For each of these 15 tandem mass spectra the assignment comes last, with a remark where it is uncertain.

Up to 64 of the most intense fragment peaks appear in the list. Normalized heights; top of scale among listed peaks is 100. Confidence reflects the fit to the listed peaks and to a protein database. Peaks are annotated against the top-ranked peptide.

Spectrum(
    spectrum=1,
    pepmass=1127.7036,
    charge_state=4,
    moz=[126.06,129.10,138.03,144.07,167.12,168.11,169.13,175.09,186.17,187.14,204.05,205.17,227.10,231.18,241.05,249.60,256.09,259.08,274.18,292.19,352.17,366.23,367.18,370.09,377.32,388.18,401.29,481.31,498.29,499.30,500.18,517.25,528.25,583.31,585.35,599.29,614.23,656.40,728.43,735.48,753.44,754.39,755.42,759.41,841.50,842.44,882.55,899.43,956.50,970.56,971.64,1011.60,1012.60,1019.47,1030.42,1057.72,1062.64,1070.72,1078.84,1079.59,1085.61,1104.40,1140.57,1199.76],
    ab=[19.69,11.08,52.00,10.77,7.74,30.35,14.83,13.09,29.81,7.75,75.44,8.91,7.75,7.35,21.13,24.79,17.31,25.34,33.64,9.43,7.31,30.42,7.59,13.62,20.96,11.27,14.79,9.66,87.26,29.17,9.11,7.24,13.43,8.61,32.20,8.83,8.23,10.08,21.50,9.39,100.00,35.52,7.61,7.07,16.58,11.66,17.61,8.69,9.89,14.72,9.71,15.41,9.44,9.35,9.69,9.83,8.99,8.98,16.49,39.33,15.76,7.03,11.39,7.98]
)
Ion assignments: no assignments
First choice: unknown
Neutral mass: 4506.785 Da

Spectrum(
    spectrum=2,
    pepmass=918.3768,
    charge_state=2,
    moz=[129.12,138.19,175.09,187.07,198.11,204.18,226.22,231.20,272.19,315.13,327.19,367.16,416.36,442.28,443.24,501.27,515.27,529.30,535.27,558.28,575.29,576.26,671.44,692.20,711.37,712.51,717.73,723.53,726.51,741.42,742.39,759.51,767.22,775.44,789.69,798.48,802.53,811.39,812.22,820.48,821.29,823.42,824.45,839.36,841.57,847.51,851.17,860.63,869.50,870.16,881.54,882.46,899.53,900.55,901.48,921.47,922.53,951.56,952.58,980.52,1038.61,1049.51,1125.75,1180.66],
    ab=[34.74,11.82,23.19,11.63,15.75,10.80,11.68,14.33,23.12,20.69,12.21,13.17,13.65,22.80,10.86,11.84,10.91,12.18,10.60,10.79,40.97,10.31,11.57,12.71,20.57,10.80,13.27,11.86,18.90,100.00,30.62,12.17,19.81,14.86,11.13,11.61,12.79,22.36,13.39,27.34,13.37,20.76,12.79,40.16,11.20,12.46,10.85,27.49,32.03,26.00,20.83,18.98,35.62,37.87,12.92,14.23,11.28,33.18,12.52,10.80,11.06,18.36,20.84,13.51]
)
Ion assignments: 175.09 -> y1 +R | 575.29 -> y5 | 839.36 -> y7 +PS[Phospho] | 1049.51 -> y9 +PI | 272.19 -> y2-H2O | 558.28 -> y5-NH3 | 741.42 -> y7-H3PO4 | 951.56 -> y9-H3PO4 | 1038.61 -> y10-H3PO4 | 515.27 -> b5-H3PO4 | 899.53 -> b9-H3PO4 | 869.50 -> parent-H3PO4^2+ | 576.26 -> y5 isotope
First choice: TSS[Phospho]KESSPIPS[Phospho]PTSDR [low]; else T[Phospho]SSKESSPIPS[Phospho]PTSDR [very low]; else TS[Phospho]SKESSPIPS[Phospho]PTSDR [very low]; else TSSKES[Phospho]SPIPS[Phospho]PTSDR [very low]
These differ only in where the modification sits.
Protein match: Spectrin beta chain, non-erythrocytic 1 (SPTBN1, Q01082)
Neutral mass: 1834.739 Da

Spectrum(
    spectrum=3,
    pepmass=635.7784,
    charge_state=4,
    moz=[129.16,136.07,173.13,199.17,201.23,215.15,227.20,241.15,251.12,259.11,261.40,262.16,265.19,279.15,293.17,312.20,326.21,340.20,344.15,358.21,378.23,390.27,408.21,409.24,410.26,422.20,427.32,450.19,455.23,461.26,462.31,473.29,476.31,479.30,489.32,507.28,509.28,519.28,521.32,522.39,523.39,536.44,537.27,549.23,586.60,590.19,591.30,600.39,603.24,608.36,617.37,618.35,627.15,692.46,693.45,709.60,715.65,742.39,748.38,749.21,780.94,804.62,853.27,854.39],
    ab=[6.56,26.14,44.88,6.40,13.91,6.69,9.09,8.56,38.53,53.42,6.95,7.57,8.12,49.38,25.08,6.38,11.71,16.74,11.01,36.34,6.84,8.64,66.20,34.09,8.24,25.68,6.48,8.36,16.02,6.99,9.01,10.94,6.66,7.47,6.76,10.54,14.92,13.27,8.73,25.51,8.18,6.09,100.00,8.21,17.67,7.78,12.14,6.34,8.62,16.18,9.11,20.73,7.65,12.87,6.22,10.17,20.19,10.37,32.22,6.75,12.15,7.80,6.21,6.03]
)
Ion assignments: 262.16 -> y2 +SR | 522.39 -> y4 +LF | 692.46 -> y6 +GL | 780.94 -> y19^3+ | 201.23 -> b2 +SL | 427.32 -> b4 +PE | 408.21 -> b10^3+ | 618.35 -> y5-NH3 | 173.13 -> a2 | 617.37 -> y5-H2O or b15^3+ | 748.38 -> y18^3+ or y19-H3PO4^3+ | 523.39 -> y4 isotope | 693.45 -> y6 isotope
First choice: SLPELDRDKS[Phospho]DS[Phospho]DTEGLLFSR [low]; else SLPELDRDKS[Phospho]DSDT[Phospho]EGLLFSR [very low]; else SLPELDRDKSDS[Phospho]DT[Phospho]EGLLFSR [very low]; else S[Phospho]LPELDRDKS[Phospho]DSDTEGLLFSR [very low]
These differ only in where the modification sits.
Protein match: Band 4.1-like protein 1 (EPB41L1, Q9H4G0)
Neutral mass: 2539.084 Da

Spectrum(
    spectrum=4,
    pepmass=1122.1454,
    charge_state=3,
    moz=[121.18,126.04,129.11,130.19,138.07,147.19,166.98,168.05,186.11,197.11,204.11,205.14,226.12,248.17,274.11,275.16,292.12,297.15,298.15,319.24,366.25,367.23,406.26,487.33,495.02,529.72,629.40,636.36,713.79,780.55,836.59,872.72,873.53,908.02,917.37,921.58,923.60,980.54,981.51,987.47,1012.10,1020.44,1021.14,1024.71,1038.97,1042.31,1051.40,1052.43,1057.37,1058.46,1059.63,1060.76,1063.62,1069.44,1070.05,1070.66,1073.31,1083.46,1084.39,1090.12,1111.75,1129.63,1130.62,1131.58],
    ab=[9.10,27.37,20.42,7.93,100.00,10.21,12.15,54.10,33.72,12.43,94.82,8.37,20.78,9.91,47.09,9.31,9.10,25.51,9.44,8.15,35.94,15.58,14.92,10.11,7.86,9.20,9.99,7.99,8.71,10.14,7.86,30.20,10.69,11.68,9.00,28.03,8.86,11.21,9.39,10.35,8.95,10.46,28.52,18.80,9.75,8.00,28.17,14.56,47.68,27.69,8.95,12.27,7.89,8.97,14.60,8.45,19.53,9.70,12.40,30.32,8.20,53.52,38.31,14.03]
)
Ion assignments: 147.19 -> y1 +K | 248.17 -> y2 +T | 319.24 -> y3 +A | 406.26 -> y4 +S | 204.11 -> y4^2+ | 636.36 -> y6 +TE | 980.54 -> y10 | 1051.40 -> y11 +A | 1070.05 -> y20^2+ | 186.11 -> b2 +KG | 487.33 -> b5 +EGD | 629.40 -> b7 +AA | 987.47 -> b10 +TEQ | 529.72 -> b11^2+ +A | 1129.63 -> b12 +A | 129.11 -> y1-H2O | 1021.14 -> y20-H3PO4^2+ | 168.05 -> b2-H2O | 297.15 -> b3-H2O | 1084.39 -> b21-H2O^2+ | 713.79 -> y20^3+ or b15^2+ | 921.58 -> y18-H3PO4^2+ or y17^2+ | 1052.43 -> y11 isotope | 1130.62 -> b12 isotope
First choice: KGEGDAATEQAAPQAPAS[Phospho]S[Phospho]EEKAGSAETESATK [very low]; else KGEGDAATEQAAPQAPASS[Phospho]EEKAGS[Phospho]AETESATK [very low]; else KGEGDAATEQAAPQAPAS[Phospho]SEEKAGS[Phospho]AETESATK [very low]
These differ only in where the modification sits.
Protein match: Neuromodulin (GAP43, P17677)
Neutral mass: 3363.414 Da

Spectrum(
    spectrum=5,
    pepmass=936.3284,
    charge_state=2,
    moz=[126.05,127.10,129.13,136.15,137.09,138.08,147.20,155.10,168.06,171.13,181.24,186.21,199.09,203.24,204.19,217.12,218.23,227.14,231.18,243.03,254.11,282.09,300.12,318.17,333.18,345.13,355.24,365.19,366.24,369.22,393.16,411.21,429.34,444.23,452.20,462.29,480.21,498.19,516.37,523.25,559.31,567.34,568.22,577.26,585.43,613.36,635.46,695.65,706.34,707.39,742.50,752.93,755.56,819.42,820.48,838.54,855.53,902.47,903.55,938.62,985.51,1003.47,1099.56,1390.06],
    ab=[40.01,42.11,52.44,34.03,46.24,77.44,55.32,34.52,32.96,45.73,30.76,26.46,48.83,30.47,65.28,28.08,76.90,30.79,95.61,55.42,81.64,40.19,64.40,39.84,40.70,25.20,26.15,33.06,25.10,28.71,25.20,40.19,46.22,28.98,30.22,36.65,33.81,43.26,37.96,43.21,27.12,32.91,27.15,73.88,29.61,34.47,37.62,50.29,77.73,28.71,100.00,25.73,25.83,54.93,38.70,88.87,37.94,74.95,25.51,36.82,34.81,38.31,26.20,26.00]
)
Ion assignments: 147.20 -> y1 +K | 218.23 -> y2 +A | 333.18 -> y3 +D | 462.29 -> y4 +E | 577.26 -> y5 +D | 706.34 -> y6 +E | 819.42 -> y7 +I | 217.12 -> b2 +ES | 129.13 -> y1-H2O | 444.23 -> y4-H2O | 902.47 -> y8-H3PO4 | 1003.47 -> y9-H3PO4 | 199.09 -> b2-H2O | 707.39 -> y6 isotope | 903.55 -> y8-H3PO4 isotope
First choice: ESS[Phospho]DSANTT[Phospho]IEDEDAK [very low]; else ESSDS[Phospho]ANTT[Phospho]IEDEDAK [very low]; else ESS[Phospho]DS[Phospho]ANTTIEDEDAK [very low]; else ESS[Phospho]DSANT[Phospho]TIEDEDAK [very low]
These differ only in where the modification sits.
Neutral mass: 1870.642 Da

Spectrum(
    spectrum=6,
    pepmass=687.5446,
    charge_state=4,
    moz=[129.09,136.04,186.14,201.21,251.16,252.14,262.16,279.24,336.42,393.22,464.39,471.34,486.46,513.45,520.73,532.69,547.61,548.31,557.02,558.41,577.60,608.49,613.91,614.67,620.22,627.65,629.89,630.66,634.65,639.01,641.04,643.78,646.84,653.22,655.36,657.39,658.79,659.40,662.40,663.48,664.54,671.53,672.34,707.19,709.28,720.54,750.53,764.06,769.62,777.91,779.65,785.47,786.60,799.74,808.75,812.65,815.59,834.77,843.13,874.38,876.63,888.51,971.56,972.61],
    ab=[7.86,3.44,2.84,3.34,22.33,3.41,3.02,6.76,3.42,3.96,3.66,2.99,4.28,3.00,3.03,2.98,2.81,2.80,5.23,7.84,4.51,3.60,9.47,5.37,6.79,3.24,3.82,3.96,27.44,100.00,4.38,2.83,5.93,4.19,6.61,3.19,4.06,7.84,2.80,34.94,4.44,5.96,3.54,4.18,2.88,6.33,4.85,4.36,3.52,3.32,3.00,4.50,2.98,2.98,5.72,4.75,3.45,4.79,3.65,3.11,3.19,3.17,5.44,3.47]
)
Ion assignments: 262.16 -> y2 +SR | 888.51 -> b8 | 613.91 -> b11^2+ +HSD | 471.34 -> y4-H2O | 671.53 -> y6-H3PO4 | 876.63 -> b16-H3PO4^2+ | 663.48 -> parent-H3PO4^4+
First choice: KANDESNEHSDVIDS[Phospho]QELS[Phospho]KVSR [low]; else KANDESNEHSDVIDS[Phospho]QELSKVS[Phospho]R [very low]
These differ only in where the modification sits.
Protein match: Osteopontin (SPP1, P10451)
Neutral mass: 2746.149 Da

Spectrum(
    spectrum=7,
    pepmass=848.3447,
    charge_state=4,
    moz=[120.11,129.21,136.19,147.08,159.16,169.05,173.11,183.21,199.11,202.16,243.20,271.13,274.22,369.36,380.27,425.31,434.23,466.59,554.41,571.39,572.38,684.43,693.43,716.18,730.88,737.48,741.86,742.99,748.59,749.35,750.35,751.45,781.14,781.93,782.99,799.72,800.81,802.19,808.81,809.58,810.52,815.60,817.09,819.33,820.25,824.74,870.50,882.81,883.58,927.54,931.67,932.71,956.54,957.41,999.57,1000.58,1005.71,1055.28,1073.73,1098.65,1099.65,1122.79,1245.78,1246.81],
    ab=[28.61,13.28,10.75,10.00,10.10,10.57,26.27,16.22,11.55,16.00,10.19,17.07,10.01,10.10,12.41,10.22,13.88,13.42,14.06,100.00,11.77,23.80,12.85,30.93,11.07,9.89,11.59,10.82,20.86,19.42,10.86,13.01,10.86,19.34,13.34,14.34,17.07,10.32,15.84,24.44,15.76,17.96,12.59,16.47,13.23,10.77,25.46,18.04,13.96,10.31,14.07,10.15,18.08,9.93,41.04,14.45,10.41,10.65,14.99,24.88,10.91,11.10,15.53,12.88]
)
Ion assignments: no assignments
First choice: unknown
Neutral mass: 3389.350 Da

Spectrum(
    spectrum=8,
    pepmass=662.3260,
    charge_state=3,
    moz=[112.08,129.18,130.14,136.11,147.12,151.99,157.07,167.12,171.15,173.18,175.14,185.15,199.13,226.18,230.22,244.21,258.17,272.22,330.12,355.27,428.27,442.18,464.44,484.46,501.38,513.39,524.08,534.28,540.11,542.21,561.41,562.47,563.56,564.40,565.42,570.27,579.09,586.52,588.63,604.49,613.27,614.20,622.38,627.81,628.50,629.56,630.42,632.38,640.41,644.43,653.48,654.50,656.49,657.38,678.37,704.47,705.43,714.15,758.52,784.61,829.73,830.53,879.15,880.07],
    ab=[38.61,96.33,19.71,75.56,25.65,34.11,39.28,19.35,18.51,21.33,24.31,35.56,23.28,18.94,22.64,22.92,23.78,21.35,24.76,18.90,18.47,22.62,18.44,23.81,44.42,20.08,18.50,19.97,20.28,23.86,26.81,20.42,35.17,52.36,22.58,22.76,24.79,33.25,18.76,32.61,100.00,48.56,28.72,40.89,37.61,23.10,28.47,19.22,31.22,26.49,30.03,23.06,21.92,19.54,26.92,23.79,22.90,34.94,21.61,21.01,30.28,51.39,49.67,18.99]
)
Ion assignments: 175.14 -> y1 +R | 501.38 -> y4 +PTK | 627.81 -> y11^2+ | 678.37 -> y12^2+ +T | 714.15 -> y13^2+ +A | 185.15 -> b2 +SP | 630.42 -> b7 | 784.61 -> y7-H3PO4 | 167.12 -> b2-H2O | 355.27 -> b4-H2O | 258.17 -> a3 | 157.07 -> a2 or y1-H2O | 442.18 -> b5-H2O or y7^2+ | 579.09 -> y11-H3PO4^2+ or y10^2+ | 656.49 -> parent-H2O^3+
First choice: SPTSSVATPSSTIST[Phospho]PTKR [low]; else SPTSSVATPSSTIS[Phospho]TPTKR [very low]; else SPTSSVATPSST[Phospho]ISTPTKR [very low]; else SPTSSVATPSS[Phospho]TISTPTKR [very low]
These differ only in where the modification sits.
Protein match: Connector enhancer of kinase suppressor of ras 2 (CNKSR2, Q8WXI2)
Neutral mass: 1983.956 Da

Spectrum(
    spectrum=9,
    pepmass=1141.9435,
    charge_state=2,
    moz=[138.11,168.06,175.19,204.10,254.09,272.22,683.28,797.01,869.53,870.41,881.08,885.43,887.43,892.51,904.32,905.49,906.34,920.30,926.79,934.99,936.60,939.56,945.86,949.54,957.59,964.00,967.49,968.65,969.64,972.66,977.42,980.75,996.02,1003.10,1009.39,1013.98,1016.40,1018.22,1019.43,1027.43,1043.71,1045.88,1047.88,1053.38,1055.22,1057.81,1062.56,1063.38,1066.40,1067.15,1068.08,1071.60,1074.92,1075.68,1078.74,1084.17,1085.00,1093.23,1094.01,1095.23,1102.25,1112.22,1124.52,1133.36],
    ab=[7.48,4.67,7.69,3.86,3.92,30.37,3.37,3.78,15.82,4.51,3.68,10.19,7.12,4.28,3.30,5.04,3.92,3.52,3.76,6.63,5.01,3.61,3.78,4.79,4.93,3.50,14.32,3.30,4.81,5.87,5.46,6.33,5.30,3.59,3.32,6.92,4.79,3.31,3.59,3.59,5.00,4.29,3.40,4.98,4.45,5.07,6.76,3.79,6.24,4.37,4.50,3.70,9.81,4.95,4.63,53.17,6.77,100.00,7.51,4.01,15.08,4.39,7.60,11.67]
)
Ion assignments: no assignments
First choice: unknown
Neutral mass: 2281.872 Da

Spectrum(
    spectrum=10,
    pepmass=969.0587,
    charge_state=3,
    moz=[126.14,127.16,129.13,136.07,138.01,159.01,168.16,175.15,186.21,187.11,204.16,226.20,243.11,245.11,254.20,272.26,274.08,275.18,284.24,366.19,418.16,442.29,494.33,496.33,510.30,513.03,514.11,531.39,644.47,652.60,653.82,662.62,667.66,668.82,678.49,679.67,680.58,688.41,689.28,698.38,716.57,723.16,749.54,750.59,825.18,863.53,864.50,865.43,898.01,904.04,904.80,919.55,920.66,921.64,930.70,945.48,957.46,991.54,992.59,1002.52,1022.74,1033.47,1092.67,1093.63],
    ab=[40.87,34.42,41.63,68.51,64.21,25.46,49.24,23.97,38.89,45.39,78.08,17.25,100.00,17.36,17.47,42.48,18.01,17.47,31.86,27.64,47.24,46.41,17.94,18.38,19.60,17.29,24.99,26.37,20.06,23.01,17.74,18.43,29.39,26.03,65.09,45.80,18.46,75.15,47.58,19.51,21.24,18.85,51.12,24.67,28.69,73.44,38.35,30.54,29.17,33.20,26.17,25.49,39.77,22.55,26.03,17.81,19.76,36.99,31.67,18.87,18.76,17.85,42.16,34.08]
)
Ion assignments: no assignments
First choice: unidentified
Neutral mass: 2904.154 Da

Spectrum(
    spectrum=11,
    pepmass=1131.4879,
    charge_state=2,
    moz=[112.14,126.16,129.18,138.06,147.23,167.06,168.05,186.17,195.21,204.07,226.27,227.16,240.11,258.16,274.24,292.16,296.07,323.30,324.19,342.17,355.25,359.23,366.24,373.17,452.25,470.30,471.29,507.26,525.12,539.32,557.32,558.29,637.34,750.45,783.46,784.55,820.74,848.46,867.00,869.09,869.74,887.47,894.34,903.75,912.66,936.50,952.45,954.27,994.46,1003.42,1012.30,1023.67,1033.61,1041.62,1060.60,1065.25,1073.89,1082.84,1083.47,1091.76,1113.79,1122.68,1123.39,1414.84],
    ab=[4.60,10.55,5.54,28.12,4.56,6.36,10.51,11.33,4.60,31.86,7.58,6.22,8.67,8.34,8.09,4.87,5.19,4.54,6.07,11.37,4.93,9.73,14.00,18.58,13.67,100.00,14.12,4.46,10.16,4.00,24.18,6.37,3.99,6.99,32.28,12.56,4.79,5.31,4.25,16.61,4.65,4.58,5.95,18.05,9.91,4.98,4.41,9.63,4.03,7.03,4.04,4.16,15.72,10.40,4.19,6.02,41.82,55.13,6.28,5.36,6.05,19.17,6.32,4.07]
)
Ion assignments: 147.23 -> y1 +K | 373.17 -> y3 +PE | 470.30 -> y4 +P | 557.32 -> y5 +S | 783.46 -> y7 +PE | 912.66 -> y8 +E | 1041.62 -> y9 +E | 952.45 -> y16^2+ | 258.16 -> b2 +EK | 359.23 -> b3 +T | 848.46 -> b7 | 129.18 -> y1-H2O | 355.25 -> y3-H2O | 452.25 -> y4-H2O | 539.32 -> y5-H2O | 954.27 -> y17-H3PO4^2+ | 240.11 -> b2-H2O | 342.17 -> b3-NH3 | 750.45 -> b7-H3PO4 | 903.75 -> y15^2+ or y16-H3PO4^2+ | 1082.84 -> parent-H3PO4^2+ | 1122.68 -> parent-H2O^2+ | 471.29 -> y4 isotope | 558.29 -> y5 isotope | 784.55 -> y7 isotope
First choice: EKTPS[Phospho]PKEEDEEPESPPEK [very high]
Elemental formula: C92H145N22O42P
Protein match: Nuclear ubiquitous casein and cyclin-dependent kinase substrate 1 (NUCKS1, Q9H1E3)
Neutral mass: 2260.961 Da
Order not fixed by the main ion series: E1-K2, P4-K7, E8-D10, P13-E14, P17-E18

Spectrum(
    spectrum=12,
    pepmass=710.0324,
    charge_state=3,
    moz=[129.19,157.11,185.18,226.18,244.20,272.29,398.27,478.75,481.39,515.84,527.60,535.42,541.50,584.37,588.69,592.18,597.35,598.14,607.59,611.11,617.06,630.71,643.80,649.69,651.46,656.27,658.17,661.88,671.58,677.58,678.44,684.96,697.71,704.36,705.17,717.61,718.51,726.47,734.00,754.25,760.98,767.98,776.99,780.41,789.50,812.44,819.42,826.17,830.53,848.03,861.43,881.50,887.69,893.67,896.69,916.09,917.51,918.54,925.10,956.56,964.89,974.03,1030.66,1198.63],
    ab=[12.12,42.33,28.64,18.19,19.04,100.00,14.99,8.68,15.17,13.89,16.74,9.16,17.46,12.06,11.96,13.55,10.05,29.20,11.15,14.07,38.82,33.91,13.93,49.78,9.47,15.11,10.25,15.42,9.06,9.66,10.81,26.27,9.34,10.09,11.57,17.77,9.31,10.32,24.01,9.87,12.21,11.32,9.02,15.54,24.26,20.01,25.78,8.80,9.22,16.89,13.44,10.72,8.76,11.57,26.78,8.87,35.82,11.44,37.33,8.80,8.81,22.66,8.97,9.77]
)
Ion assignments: 244.20 -> y2 +PK | 630.71 -> y6 | 717.61 -> y7 +S | 830.53 -> y8 +L | 917.51 -> y9 +S | 1030.66 -> y10 +L | 515.84 -> y10^2+ | 617.06 -> y12^2+ +TT | 896.69 -> b7 | 649.69 -> b11^2+ | 129.19 -> y1-H2O | 398.27 -> b6^2+ or y4-H2O | 697.71 -> b12-H2O^2+ or b6-H3PO4 | 677.58 -> parent-H3PO4^3+ | 704.36 -> parent-H2O^3+ | 718.51 -> y7 isotope | 918.54 -> y9 isotope
First choice: KHS[Phospho]PQHTTTLSLSTLATPK [moderate]; else KHSPQHT[Phospho]TTLSLSTLATPK [very low]; else KHSPQHTT[Phospho]TLSLSTLATPK [very low]
These differ only in where the modification sits.
Protein match: Ephrin-B2 (EFNB2, P52799)
Neutral mass: 2127.075 Da

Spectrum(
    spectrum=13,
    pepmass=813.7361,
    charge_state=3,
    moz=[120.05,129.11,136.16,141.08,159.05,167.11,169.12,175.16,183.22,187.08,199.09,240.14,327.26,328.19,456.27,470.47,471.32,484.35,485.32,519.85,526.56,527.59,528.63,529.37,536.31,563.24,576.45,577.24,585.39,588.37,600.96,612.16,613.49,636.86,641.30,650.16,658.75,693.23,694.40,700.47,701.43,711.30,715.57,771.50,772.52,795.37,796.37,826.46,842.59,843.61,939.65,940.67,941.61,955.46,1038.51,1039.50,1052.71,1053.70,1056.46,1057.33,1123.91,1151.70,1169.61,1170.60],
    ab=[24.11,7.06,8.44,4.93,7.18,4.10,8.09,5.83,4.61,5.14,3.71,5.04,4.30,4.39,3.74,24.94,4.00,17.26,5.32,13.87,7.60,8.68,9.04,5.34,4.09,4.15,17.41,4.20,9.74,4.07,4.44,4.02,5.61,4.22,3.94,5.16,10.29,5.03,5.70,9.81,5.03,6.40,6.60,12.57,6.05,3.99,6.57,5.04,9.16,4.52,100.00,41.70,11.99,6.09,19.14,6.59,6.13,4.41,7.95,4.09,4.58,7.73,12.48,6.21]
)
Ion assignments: 175.16 -> y1 +R | 484.35 -> y4 +PVI | 700.47 -> y6 +SE | 771.50 -> y7 +A | 842.59 -> y8 +A | 939.65 -> y9 +P | 470.47 -> y9^2+ | 1052.71 -> y10 +L | 711.30 -> b7 | 955.46 -> b9 +DE | 1056.46 -> b10 +T | 528.63 -> b10^2+ | 1169.61 -> b11 +L | 585.39 -> b11^2+ | 658.75 -> b12^2+ +F | 1038.51 -> b10-H2O | 519.85 -> b10-H2O^2+ | 536.31 -> b11-H3PO4^2+ | 576.45 -> b11-H2O^2+ | 129.11 -> a1 | 120.05 -> imm. F | 485.32 -> y4 isotope | 701.43 -> y6 isotope | 772.52 -> y7 isotope | 843.61 -> y8 isotope | 940.67 -> y9 isotope | 1053.70 -> y10 isotope | 1057.33 -> b10 isotope | 1170.60 -> b11 isotope
First choice: RGSS[Phospho]GSVDETLFALPAASEPVIR [low]; else RGS[Phospho]SGSVDETLFALPAASEPVIR [low]; else RGSSGS[Phospho]VDETLFALPAASEPVIR [very low]
These differ only in where the modification sits.
Protein match: Reticulon-4 (RTN4, Q9NQC3)
Neutral mass: 2438.186 Da

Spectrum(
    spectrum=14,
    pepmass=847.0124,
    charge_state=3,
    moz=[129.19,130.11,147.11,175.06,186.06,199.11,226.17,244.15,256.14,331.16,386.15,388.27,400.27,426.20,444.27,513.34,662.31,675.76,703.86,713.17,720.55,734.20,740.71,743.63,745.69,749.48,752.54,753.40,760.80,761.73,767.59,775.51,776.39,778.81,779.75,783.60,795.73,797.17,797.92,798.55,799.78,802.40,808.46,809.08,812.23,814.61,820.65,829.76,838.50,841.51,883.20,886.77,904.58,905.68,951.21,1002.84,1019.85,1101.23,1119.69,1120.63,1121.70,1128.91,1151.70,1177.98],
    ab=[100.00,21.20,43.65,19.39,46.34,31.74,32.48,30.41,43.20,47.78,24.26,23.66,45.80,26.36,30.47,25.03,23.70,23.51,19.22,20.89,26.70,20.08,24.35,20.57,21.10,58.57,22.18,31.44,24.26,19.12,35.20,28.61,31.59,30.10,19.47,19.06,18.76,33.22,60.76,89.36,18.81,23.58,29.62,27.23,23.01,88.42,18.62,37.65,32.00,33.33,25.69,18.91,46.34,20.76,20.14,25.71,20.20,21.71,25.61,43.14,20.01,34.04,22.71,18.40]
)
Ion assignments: 147.11 -> y1 +K | 388.27 -> y3 +KL | 775.51 -> y6 +EEE | 904.58 -> y7 +E | 1120.63 -> y9 +SE | 186.06 -> b2 +GK | 386.15 -> b4 +AE | 883.20 -> b17^2+ | 760.80 -> b21^3+ | 798.55 -> b22^3+ +L | 1002.84 -> b19-H2O^2+ | 129.19 -> b3^2+ or y1-H2O | 814.61 -> parent-H3PO4^3+ | 905.68 -> y7 isotope | 1121.70 -> y9 isotope
First choice: GKAESSNSSSSDDS[Phospho]SEEEEEKLK [low]; else GKAESSNSSSS[Phospho]DDSSEEEEEKLK [very low]; else GKAESSNSSS[Phospho]SDDSSEEEEEKLK [very low]; else GKAESSNSSSSDDSS[Phospho]EEEEEKLK [very low]
These differ only in where the modification sits.
Neutral mass: 2538.015 Da

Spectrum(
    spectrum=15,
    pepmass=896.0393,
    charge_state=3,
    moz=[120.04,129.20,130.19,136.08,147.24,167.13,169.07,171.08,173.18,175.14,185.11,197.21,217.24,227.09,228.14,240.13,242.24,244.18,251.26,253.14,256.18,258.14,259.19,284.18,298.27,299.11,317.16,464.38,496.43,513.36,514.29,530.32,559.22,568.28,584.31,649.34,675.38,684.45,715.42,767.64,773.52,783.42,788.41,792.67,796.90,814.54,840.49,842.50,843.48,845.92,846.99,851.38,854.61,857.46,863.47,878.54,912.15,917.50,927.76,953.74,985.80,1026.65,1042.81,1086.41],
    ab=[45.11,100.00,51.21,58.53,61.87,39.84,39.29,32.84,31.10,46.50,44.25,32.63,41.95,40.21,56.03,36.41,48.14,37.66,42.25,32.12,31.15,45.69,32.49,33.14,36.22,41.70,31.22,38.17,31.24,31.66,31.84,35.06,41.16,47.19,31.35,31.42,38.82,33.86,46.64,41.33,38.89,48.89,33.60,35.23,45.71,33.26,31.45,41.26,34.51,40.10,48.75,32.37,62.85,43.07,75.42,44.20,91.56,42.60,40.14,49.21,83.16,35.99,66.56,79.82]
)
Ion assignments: 147.24 -> y1 +K | 845.92 -> y13^2+ | 317.16 -> b4 | 863.47 -> parent-H3PO4^3+ | 120.04 -> imm. F | 136.08 -> imm. Y
First choice: GSGDTSNFDDYEEEDIRVS[Phospho]ITEK [moderate]; else GSGDTSNFDDYEEEDIRVSIT[Phospho]EK [very low]
These differ only in where the modification sits.
Protein match: cAMP-dependent protein kinase catalytic subunit beta (PRKACB, P22694)
Neutral mass: 2685.096 Da

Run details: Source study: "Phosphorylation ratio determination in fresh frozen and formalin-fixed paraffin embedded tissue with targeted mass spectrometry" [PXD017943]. The sample material stems from Homo sapiens. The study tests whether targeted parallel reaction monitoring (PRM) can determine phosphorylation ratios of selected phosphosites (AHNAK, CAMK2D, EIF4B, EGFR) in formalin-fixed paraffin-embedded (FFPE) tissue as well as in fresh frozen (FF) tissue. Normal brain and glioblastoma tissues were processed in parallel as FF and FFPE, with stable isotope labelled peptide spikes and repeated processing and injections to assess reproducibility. Measurements were performed with Orbitrap Fusion Lumos as the instrument. Fragment tolerance: 0.5 m/z.